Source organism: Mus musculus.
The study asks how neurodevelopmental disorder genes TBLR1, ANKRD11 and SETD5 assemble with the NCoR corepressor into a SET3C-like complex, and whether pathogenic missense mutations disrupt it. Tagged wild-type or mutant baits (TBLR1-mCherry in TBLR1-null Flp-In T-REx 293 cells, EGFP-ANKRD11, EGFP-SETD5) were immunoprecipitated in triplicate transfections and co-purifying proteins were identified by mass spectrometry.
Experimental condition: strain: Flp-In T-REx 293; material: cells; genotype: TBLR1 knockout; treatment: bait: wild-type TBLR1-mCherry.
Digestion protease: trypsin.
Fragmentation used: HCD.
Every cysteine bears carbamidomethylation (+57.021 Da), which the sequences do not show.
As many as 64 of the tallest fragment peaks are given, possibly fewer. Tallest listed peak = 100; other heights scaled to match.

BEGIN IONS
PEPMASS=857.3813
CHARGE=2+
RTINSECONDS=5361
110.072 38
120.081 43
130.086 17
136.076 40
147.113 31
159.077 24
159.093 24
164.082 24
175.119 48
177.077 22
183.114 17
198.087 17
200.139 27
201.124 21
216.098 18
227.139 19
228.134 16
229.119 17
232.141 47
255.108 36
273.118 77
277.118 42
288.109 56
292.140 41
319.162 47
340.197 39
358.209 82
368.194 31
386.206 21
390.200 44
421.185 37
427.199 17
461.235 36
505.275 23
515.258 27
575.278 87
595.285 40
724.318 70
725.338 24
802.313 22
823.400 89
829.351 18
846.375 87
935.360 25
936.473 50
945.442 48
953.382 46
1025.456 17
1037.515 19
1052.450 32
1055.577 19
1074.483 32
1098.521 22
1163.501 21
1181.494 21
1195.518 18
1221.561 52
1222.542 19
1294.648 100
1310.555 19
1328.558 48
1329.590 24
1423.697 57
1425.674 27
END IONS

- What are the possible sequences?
  1. GTGGIFEVCW[+31.9898]NAAGDK | fairly high, 90%

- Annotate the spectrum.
  imm(F) 120.081, y1-NH3 130.086, y1 147.113, b2 159.077, imm(W) 159.093, b3-H2O 198.087, b3 216.098, GGI internal 228.134, b4-H2O 255.108, b4 273.118, y3 319.162, a5 358.209, b5-H2O 368.194, b5 386.206, y4 390.200, y5 461.235, b6-H2O 515.258, y6 575.278, y8-H2O 935.360, y8 953.382, y9 1052.450, y10 1181.494, y11-H2O 1310.555, y11 1328.558

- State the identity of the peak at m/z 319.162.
  Peak at m/z 319.162, assigned y3: the last 3 residues (GDK), charge 1+.